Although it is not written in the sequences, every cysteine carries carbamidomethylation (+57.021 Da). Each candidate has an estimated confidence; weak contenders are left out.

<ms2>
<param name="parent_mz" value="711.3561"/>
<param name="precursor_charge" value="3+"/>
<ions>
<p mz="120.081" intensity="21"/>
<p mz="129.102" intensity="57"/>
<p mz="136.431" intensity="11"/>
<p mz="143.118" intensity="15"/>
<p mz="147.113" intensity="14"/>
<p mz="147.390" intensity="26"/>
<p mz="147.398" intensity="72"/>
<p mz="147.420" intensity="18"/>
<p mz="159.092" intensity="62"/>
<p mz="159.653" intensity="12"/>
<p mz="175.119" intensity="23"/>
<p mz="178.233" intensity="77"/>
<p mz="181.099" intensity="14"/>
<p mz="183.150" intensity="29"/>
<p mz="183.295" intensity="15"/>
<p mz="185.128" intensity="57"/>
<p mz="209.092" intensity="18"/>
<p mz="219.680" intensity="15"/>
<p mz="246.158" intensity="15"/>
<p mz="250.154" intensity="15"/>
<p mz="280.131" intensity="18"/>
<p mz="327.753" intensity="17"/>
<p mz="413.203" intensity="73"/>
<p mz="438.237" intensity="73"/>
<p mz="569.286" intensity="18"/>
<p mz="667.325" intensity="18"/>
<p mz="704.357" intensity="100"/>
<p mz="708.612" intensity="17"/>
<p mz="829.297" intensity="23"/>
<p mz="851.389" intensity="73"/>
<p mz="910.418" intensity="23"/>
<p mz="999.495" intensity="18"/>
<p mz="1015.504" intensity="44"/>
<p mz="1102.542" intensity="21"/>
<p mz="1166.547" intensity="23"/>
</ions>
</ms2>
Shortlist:
1) IAAPSEVQGLSDIM(+15.99)SEEIAR - probable
Modified residues: oxidation on M14
Calculated monoisotopic mass: 2131.0467 Da
Cleavages seen: 7 of 19
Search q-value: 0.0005
Measured neutral mass: 2131.046 Da
Residues whose order the peaks leave open: I1-A2, A3-E6, V7-L10, S11-I13, S15-I18
Peak assignments: 175.119 is y1, 185.128 is b2, 246.158 is y2, 413.203 is PSEV internal, 569.286 is b6, 704.357 is y6, 851.389 is y7, 1015.504 is y9-CH4SO, 1102.542 is y10-CH4SO, 1166.547 is y10

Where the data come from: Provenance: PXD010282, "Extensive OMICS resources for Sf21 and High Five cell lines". The study's record names Spodoptera frugiperda and Trichoplusia ni. Experimental condition: strain: High Five; material: cells; extract: tryptic peptides, high pH reversed-phase prefractionated; method: MaxQuant Andromeda peak list, HCD FTMS. Digestion of the proteins employed trypsin. Fragments with a clear isotope pattern were recalculated as singly charged ions.